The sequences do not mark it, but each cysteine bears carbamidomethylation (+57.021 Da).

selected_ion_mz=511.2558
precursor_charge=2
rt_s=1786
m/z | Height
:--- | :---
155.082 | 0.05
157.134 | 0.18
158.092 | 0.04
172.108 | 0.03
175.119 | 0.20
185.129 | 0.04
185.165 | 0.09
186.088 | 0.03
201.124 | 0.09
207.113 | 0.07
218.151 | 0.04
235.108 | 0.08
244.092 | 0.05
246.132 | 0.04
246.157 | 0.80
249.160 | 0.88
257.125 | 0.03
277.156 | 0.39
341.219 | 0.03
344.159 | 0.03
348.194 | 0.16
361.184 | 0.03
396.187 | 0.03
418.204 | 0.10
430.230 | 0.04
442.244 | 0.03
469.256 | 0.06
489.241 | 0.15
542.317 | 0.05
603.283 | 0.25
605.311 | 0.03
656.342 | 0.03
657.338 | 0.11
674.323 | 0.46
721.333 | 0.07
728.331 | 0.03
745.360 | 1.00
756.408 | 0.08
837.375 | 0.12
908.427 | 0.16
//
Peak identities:
y1	175.12
y2	246.16
y3	361.18
y4	418.20
y5	489.24
y6	603.28
y7	674.32
y8	745.36
y9	908.43
b2	277.16
b3	348.19
y1-NH3	158.09
y3-NH3	344.16
y8-NH3	728.33
a2	249.16
internal-AN	186.09
internal-YA-CO	207.11
internal-YA	235.11
internal-AGD	244.09
internal-AAN	257.13
Leading candidate: LYAANAGDAR
P(correct): 99%
Elemental formula: C43H68N14O15; Theoretical neutral mass: 1020.4989 Da; Precursor error: -1.8 ppm; Matched intensity: 80%; Bond coverage: 9 of 9; Neutral mass: 1020.497 Da; Residues the ladder does not order: none

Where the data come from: Protease for the digest: trypsin. These spectra were measured on Q Exactive.